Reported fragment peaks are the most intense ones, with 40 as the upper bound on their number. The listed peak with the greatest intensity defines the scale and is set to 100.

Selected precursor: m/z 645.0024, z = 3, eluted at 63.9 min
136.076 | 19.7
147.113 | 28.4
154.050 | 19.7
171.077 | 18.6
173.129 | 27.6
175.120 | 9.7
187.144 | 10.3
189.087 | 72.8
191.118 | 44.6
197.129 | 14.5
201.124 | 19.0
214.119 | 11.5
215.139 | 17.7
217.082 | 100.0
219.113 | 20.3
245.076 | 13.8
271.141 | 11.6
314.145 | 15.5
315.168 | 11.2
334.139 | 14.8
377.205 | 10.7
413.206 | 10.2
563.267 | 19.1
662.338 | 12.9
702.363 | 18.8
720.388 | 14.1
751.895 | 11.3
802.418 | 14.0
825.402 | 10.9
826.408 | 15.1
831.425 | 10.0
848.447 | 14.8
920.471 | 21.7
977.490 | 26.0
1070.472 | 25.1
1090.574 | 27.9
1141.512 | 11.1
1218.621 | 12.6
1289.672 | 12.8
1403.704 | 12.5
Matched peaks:
147.113 → y1
720.388 → y6
848.447 → y7
977.490 → y8
1090.574 → y9
1289.672 → y11
1403.704 → y12
702.363 → y12 2+
751.895 → y13 2+
802.418 → y14 2+
217.082 → b2
831.425 → y7-NH3
413.206 → b4-H2O
825.402 → b8-H2O
189.087 → a2
173.129 → TV-CO internal
187.144 → IT-CO internal
197.129 → IT-H2O internal
201.124 → TV internal
214.119 → VN internal
215.139 → IT internal
314.145 → NAQ internal
315.168 → TVN internal
Top hit: SEITVNAQLEQSTEQKK (99%)
Molecular formula: C80H137N23O32
Precursor error: +2.8 ppm
Intensity explained: 63%
Bond coverage: 10 of 16
Measured neutral mass: 1931.985 Da
Order not shown by the fragments: S1-E2, A7-Q8, S12-K16
Likely co-fragmented peptide: FADEYVADTEK (2+, m/z 644.29): b2 219.113, b3 334.139, y3 377.205, y5 563.267, y6 662.338

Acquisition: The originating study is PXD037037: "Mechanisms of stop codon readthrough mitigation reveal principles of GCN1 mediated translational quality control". Species in the dataset: Caenorhabditis elegans and Homo sapiens. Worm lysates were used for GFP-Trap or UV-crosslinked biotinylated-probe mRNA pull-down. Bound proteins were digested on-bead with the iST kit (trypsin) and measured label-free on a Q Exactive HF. Protease for the digest: trypsin. Tandem mass spectra were obtained on Q Exactive HF by means of HCD fragmentation.